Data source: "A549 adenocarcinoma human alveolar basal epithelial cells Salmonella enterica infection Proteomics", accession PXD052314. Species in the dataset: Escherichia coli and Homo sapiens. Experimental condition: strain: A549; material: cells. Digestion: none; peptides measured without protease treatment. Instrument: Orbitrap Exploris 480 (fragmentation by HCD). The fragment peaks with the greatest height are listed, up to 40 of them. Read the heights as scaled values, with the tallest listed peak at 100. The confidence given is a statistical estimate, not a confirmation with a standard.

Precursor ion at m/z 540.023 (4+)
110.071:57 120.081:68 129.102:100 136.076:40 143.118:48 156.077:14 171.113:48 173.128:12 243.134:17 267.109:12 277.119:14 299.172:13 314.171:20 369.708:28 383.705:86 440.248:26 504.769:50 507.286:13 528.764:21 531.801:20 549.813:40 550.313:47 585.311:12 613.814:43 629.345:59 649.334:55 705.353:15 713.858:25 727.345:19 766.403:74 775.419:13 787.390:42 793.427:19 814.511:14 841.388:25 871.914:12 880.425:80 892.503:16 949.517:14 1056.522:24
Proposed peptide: VAAGVGEFEAGISKNGQTREH
Certainty: 99%
Monoisotopic mass: 2156.0610 Da; Matched intensity: 48%; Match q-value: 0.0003; Measured neutral mass: 2156.063 Da; Order not fixed by the main ion series: V1-A2, A3-G4, G6-E7, S13-K14, G16-E20
Annotated peaks:
110.071  immonium H
120.081  immonium F
143.118  a2+
156.077  y1+
171.113  b2+
267.109  y2-H2O+
277.119  int EF
299.172  b4+
528.764  y9++
585.311  y10++
613.814  y11++
649.334  y12++
705.353  y13-NH3++
713.858  y13++
727.345  y6+
787.390  y14++
841.388  y7+
871.914  y16-NH3++
880.425  y16++
1056.522  y9+